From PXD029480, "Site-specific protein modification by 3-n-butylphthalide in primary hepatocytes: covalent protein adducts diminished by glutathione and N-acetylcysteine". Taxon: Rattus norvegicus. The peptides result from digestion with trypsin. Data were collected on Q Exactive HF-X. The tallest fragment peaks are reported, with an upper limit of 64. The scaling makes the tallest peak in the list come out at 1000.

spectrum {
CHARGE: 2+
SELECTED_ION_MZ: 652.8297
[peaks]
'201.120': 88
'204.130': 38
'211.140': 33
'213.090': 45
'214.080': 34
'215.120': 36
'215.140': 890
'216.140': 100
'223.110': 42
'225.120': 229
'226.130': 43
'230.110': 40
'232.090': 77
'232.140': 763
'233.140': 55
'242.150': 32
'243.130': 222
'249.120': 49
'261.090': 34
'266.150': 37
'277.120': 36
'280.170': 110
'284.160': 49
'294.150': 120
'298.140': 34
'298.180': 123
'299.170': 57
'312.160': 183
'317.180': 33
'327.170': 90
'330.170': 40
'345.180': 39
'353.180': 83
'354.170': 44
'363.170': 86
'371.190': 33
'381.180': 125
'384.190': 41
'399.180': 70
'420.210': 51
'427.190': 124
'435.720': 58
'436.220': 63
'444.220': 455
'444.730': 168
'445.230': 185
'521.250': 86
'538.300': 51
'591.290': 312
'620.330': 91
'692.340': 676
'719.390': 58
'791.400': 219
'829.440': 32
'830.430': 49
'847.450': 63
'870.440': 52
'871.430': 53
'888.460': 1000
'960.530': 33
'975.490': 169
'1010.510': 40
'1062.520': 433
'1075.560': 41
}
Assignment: ELSSPVTFPDGR [99%]
Modified residues: none
Precursor mass error: +3.1 ppm
Share of listed intensity explained: 73%
Cleavages seen: 8 of 11
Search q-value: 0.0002
Neutral mass: 1303.645 Da
Order not shown by the fragments: E1-L2, P9-D10, G11-R12
Fragment annotation:
y8: 888.46
a2: 215.14
y2: 232.14
y6: 692.34
y4: 444.22
y10: 1062.52
y5: 591.29
b2-18: 225.12
b2: 243.13
y7: 791.40
y8^2 iso1: 445.23
b3-18: 312.16
y9: 975.49
y8^2: 444.73
y4-17: 427.19
b4-18: 399.18
y8-17^2: 436.22
y8-18^2: 435.72
y8-17: 871.43
y8-18: 870.44
SPV internal: 284.16
b3: 330.17
SPV-18 internal: 266.15
SSPV internal: 371.19